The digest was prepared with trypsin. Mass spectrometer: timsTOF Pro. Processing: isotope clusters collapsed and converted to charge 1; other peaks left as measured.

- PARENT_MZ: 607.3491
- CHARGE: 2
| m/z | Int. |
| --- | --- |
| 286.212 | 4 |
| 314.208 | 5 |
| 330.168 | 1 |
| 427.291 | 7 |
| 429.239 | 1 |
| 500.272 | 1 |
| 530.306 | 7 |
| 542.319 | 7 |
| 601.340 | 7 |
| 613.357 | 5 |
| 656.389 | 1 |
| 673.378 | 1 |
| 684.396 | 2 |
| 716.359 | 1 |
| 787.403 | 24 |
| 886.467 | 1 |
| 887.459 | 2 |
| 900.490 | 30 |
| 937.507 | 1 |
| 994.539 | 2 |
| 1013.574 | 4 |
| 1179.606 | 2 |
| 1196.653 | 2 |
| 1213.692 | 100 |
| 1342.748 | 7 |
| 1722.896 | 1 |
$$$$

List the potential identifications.
* K(lac)LLDAAGANLR: 90%

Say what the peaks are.
y5 530.306 | y6 +A 601.340 | y8 +DA 787.403 | y9 +L 900.490 | y10 +L 1013.574 | b2 +K(lac)L 314.208 | b3 +L 427.291 | b4 +D 542.319 | b5 +A 613.357 | b6 +A 684.396 | a2 286.212 | precursor 1213.692

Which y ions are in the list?
y5, y6, y8, y9 and y10.

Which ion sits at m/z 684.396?
m/z 684.396 is labelled b6, which refers to the first 6 residues (KLLDAA), charge 1+.